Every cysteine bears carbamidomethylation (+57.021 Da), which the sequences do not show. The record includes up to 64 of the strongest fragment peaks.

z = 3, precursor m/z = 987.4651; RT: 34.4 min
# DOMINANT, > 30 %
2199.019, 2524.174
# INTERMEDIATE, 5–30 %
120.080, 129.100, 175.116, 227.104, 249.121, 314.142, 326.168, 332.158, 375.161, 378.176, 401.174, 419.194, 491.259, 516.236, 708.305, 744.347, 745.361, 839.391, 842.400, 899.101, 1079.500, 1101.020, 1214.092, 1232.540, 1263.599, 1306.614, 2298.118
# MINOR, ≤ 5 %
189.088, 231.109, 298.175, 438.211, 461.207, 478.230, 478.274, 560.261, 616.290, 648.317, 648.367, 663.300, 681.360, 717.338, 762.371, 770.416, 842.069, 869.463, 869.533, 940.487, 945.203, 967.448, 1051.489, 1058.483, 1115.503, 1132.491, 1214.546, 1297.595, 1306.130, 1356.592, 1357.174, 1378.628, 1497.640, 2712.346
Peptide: FTTSPEVPNYFGEILADRGEMDLACK (high, 90%)
Modified residues: only the fixed ones
Chemical formula: C130H198N32O43S2
Theoretical neutral mass: 2959.3732 Da
Precursor mass error: +0.1 ppm
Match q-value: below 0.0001
Neutral mass: 2959.373 Da
Order not shown by the fragments: F1-T2, N9-F11, G12-I14, L15-D17, R18-D22, A24-K26
Assignments: 378.18 is y3+ +ACK; 491.26 is y4+ +L; 1079.50 is y9+; 1378.63 is y12+ +LAD; 839.39 is y15++ +GEI; 1051.49 is y18++ +NYF; 2199.02 is y19+ +P; 2298.12 is y20+ +V; 1214.09 is y21++ +E; 2524.17 is y22+ +P; 1306.13 is y23++ +S; 249.12 is b2+ +FT; 663.30 is b6+; 762.37 is b7+ +V; 1297.60 is y23-NH3++; 231.11 is b2-H2O+; 332.16 is b3-H2O+; 419.19 is b4-H2O+; 516.24 is b5-H2O+; 744.35 is b7-H2O+; 189.09 is internal TS; 227.10 is internal PE; 326.17 is internal PEV; 120.08 is imm(F)

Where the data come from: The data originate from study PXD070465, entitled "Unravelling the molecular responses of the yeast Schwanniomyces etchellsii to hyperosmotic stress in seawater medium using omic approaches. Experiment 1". Digestion: trypsin. The spectra were recorded on TripleTOF 6600+.